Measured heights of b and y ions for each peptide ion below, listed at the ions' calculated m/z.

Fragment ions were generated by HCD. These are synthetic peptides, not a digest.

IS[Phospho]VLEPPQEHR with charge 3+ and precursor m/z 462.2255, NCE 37
156.593	10	y2²⁺
175.119	310	y1
281.090	40	b2
312.178	300	y2
333.670	320	y5²⁺
380.158	30	b3
382.196	579	y6²⁺
441.220	150	y3
493.242	20	b4
569.279	210	y4
666.332	729	y5
763.385	999	y6
892.427	110	y7
1005.511	30	y8

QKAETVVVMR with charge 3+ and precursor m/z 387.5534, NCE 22
175.119	80	y1
203.118	50	y3²⁺
252.652	180	y4²⁺
279.648	30	b5²⁺
306.159	180	y2
329.182	60	b6²⁺
378.716	30	b7²⁺
405.228	809	y3
428.250	30	b8²⁺
457.241	20	b4
504.296	999	y4
558.288	150	b5
603.365	70	y5
657.357	220	b6
756.425	30	b7

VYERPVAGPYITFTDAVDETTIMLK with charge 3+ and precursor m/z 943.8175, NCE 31
147.113	218	y1
260.197	192	y2
263.139	102	b2
391.237	384	y3
392.182	38	b3
436.735	90	b8²⁺
485.261	256	b9²⁺
504.321	205	y4
548.283	192	b4
566.793	243	b10²⁺
605.369	141	y5
623.335	141	b11²⁺
645.336	38	b5
673.859	230	b12²⁺
706.417	192	y6
744.404	205	b6
797.917	38	b14²⁺
815.441	307	b7
835.459	205	y7
855.430	51	b15²⁺
872.462	692	b8
890.949	38	b16²⁺
950.486	743	y8
1049.555	423	y9
1120.592	346	y10
1132.579	999	b10
1219.635	38	y22²⁺
1235.619	307	y11
1245.663	461	b11
1336.667	384	y12
1346.710	269	b12
1483.735	179	y13
1493.779	51	b13
1584.783	154	y14

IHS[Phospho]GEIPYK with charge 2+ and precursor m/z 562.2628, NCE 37
147.113	350	y1
251.150	509	b2
310.176	310	y2
407.229	999	y3
418.149	20	b3
475.170	10	b4
505.721	300	y8²⁺
520.313	130	y4
604.213	579	b5
706.377	60	y6
717.297	180	b6
873.375	50	y7

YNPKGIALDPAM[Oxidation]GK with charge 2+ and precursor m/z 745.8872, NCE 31
147.113	90	y1
204.134	120	y2
278.114	240	b2
351.170	120	y3
503.261	40	b4
519.260	929	y5
558.808	80	y11²⁺
607.334	999	y12²⁺
634.286	150	y6
664.356	70	y13²⁺
673.367	140	b6
744.404	40	b7
747.371	100	y7
818.408	290	y8
857.488	40	b8
931.492	100	y9
972.515	300	b9
988.513	400	y10
1116.608	60	y11
1213.661	140	y12

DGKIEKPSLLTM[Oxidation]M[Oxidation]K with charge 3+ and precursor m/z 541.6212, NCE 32
147.113	148	y1
173.056	148	b2
294.148	296	y2
301.151	481	b3
328.161	111	y5²⁺
384.716	259	b7²⁺
414.235	999	b4
428.232	148	b8²⁺
441.184	222	y3
476.746	740	y8²⁺
484.774	185	b9²⁺
540.793	407	y9²⁺
541.316	481	b10²⁺
542.231	777	y4
543.277	777	b5
591.840	74	b11²⁺
605.315	296	y10²⁺
655.315	740	y5
661.857	777	y11²⁺
665.358	37	b12²⁺
671.372	333	b6
725.904	37	y12²⁺
754.415	74	y13²⁺
768.399	296	y6
855.431	296	y7
952.484	555	y8
968.541	74	b9
1081.625	74	b10

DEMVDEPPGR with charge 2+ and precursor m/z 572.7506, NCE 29
175.119	50	y1
245.077	999	b2
329.193	60	y3
376.117	410	b3
426.246	879	y4
450.716	30	y8²⁺
475.186	60	b4
555.289	380	y5
590.213	10	b5
670.315	919	y6
769.384	519	y7
900.424	240	y8

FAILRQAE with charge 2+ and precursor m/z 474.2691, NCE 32
148.060	80	y1
219.113	340	b2
332.197	40	b3
347.156	10	y3
365.216	40	y6²⁺
503.257	230	y4
601.382	40	b5
616.341	729	y5
729.425	999	y6
800.478	519	b7

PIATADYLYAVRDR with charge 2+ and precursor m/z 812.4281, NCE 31
175.119	629	y1
211.144	350	b2
282.181	290	b3
290.146	80	y2
383.229	130	b4
446.247	30	y3
454.266	40	b5
528.285	999	y8²⁺
545.315	20	y4
569.293	320	b6
585.799	60	y9²⁺
616.353	60	y5
621.317	50	y10²⁺
671.841	100	y11²⁺
707.360	330	y12²⁺
732.356	50	b7
763.902	150	y13²⁺
779.416	100	y6
845.440	40	b8
892.500	80	y7
1008.504	20	b9
1055.563	300	y8
1170.590	70	y9
1241.627	60	y10
1334.710	30	b12
1342.675	50	y11
1413.712	80	y12
1449.737	330	b13

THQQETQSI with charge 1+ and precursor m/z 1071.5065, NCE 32
239.114	989	b2
367.172	999	b3
495.231	669	b4
624.274	809	b5
725.321	410	b6
833.400	120	y7
853.380	420	b7
940.412	280	b8
970.459	150	y8

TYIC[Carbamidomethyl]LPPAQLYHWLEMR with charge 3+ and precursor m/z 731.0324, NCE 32
175.119	50	y1
265.118	260	b2
306.159	70	y2
378.202	50	b3
538.233	40	b4
548.286	10	y4
673.837	30	y10²⁺
722.364	170	y11²⁺
734.365	30	y5
770.890	999	y12²⁺
827.432	50	y13²⁺
871.424	70	y6
907.447	20	y14²⁺
1034.488	70	y7
1147.572	40	y8
1275.630	20	y9
1346.667	20	y10
1443.720	70	y11
1540.773	60	y12

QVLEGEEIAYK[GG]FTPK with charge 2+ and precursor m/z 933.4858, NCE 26
147.113	30	y1
228.134	549	b2
244.166	519	y2
341.218	360	b3
345.213	310	y3
470.261	270	b4
492.282	170	y4
527.282	50	b5
656.325	130	b6
698.859	130	y11²⁺
734.420	290	y5
763.380	140	y12²⁺
785.368	180	b7
819.922	549	y13²⁺
869.457	80	y14²⁺
897.483	539	y6
898.452	210	b8
968.520	999	y7
1081.604	519	y8
1132.552	80	b10
1210.647	549	y9
1339.689	180	y10
1374.690	70	b11
1396.711	779	y11
1525.753	430	y12
1622.806	70	b13
1638.837	400	y13

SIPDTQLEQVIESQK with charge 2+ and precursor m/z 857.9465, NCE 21
201.123	20	b2
362.203	20	y3
491.246	30	y4
604.330	20	y5
757.888	999	y13²⁺
831.457	10	y7
960.500	20	y8
1073.584	20	y9
1514.770	30	y13

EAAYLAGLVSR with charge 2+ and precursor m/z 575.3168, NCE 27
175.119	20	y1
201.087	170	b2
262.151	80	y2
272.124	250	b3
358.227	20	y7²⁺
361.219	110	y3
435.187	100	b4
439.758	30	y8²⁺
474.303	60	y4
531.325	629	y5
548.271	60	b5
602.362	999	y6
619.309	30	b6
715.446	579	y7
878.509	240	y8
949.547	160	y9